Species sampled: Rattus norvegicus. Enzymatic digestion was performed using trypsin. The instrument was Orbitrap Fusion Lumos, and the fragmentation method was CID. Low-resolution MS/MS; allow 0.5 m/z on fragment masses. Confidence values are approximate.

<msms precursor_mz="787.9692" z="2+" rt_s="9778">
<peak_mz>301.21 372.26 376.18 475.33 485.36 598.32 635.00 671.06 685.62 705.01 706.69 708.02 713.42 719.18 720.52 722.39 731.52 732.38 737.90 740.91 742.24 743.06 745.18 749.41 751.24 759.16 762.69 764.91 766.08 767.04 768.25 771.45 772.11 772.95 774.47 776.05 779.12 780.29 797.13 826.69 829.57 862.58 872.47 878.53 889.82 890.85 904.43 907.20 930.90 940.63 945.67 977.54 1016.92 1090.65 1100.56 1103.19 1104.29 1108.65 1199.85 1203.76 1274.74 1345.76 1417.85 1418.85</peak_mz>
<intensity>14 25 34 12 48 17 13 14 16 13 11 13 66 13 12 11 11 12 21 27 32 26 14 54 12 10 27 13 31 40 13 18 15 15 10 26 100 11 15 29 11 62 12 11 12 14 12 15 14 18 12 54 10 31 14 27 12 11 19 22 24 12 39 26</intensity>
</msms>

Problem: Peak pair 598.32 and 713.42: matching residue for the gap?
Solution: The residue matching the gap of 115.10 is aspartate (D), residue mass 115.03.

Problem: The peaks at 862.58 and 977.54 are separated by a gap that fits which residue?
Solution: Gap: 114.96 | Match: aspartate (D) | Residue mass: 115.03

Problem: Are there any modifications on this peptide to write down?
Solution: Yes; a TMT 6/10/11-plex tag on the N-terminus, carbamidomethylation on C8 and a TMT 6/10/11-plex tag on K10.

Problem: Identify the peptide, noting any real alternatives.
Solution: (tmt)-AALLDINC(cam)VK(tmt) [0.99]

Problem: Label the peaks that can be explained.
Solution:
* 376.18 = y1
* 475.33 = y2
* 749.41 = y4
* 862.58 = y5
* 977.54 = y6
* 1090.65 = y7
* 1203.76 = y8
* 1274.74 = y9
* 301.21 = b1
* 372.26 = b2
* 485.36 = b3
* 598.32 = b4
* 713.42 = b5
* 826.69 = b6
* 940.63 = b7
* 1100.56 = b8
* 731.52 = y4-H2O
* 732.38 = y4-NH3
* 779.12 = parent-H2O++

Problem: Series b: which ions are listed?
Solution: b1, b2, b3, b4, b5, b6, b7 and b8.

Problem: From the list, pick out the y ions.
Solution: y1, y2, y4, y5, y6, y7, y8 and y9.

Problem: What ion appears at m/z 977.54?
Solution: The signal at m/z 977.54 is annotated y6: the last 6 residues (DINCVK), charge 1+.

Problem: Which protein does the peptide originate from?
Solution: Long-chain-fatty-acid--CoA ligase 4 (Acsl4, O35547), residues 214 to 223.